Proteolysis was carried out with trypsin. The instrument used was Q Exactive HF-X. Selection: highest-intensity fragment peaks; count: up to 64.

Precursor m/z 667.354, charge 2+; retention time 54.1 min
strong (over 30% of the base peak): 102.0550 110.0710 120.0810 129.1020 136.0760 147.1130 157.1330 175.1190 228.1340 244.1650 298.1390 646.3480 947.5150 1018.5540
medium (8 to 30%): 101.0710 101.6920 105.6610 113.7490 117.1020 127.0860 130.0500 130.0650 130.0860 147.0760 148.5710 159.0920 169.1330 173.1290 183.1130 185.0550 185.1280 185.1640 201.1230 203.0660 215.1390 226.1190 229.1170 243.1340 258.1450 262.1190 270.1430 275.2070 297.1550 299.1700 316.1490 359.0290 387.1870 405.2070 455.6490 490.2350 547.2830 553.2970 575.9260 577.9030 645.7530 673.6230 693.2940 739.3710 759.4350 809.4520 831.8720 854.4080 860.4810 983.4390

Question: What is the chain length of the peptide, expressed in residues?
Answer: Peptide length = 13 residues.

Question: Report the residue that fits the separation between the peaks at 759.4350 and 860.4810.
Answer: The spacing comes out at 101.0460. That corresponds to threonine (T), residue mass 101.0477.

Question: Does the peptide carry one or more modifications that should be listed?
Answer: No modification to report.

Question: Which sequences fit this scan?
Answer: DSLASTLVAATER, probability 99%

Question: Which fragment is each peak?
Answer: 102.0550 = Imm-E | 175.1190 = y1 | 185.0550 = b2-18 | 203.0660 = b2 | 298.1390 = b3-18 | 316.1490 = b3 | 387.1870 = b4 | 405.2070 = y3 | 547.2830 = y5 | 646.3480 = y6 | 759.4350 = y7 | 860.4810 = y8 | 947.5150 = y9 | 1018.5540 = y10

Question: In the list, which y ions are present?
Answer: y1, y3, y5, y6, y7, y8, y9 and y10.

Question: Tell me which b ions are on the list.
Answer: b2, b3 and b4.

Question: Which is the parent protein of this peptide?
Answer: ESX-5 secretion system protein EccE5 (eccE5, P9WJE3, Mycobacterium tuberculosis), residues 225 to 237.